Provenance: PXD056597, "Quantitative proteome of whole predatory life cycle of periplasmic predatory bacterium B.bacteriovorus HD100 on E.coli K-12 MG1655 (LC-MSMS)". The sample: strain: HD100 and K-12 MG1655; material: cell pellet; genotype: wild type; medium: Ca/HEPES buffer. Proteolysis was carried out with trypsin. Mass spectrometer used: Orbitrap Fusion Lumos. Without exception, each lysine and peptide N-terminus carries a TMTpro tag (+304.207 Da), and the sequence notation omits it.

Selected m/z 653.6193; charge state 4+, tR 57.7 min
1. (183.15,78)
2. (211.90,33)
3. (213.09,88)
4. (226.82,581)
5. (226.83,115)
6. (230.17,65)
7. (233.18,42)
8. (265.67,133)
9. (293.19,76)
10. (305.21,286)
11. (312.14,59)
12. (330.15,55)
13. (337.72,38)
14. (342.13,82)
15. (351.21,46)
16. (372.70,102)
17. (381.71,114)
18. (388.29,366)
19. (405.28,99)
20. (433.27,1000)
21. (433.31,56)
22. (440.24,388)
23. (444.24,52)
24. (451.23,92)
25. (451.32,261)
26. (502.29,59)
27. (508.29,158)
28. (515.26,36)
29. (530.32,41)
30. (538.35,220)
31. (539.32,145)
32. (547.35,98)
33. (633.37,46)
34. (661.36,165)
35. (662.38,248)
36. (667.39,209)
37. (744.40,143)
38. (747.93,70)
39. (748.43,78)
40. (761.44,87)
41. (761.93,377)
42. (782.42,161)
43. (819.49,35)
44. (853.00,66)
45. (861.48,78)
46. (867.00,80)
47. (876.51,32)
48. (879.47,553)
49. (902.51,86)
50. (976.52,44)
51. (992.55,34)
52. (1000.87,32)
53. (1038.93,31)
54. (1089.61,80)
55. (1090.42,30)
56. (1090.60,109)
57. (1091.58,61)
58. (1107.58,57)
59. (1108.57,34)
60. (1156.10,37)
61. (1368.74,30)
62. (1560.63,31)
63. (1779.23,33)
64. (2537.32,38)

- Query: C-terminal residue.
  Lysine, i.e. K.

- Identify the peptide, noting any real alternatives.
  QPMTVDNKPLPDESK, probability 99%

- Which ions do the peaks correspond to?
  451.32 is y1 | 538.35 is y2 | 667.39 is y3 | 782.42 is y4 | 879.47 is y5 | 440.24 is y5²⁺ | 992.55 is y6 | 1089.61 is y7 | 433.27 is b1 | 530.32 is b2 | 661.36 is b3 | 861.48 is b5 | 761.93 is b8²⁺ | 867.00 is b10²⁺ | 433.31 is y1-H2O | 744.40 is b4-H2O | 405.28 is a1 | 633.37 is a3 | 213.09 is internal PD | 312.14 is internal PMT-H2O | 330.15 is internal PMT | 342.13 is internal PDE | 547.35 is internal NK | 662.38 is internal DNK | 761.44 is internal VDNK | 305.21 is cleaved tag

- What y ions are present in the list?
  y1, y2, y3, y4, y5, y6 and y7.

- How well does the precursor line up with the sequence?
  The mass error is -1.1 ppm, as the calculated m/z is 653.6200.

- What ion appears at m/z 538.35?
  The peak at m/z 538.35 is assigned to y2, which represents the last 2 residues (SK), charge 1+.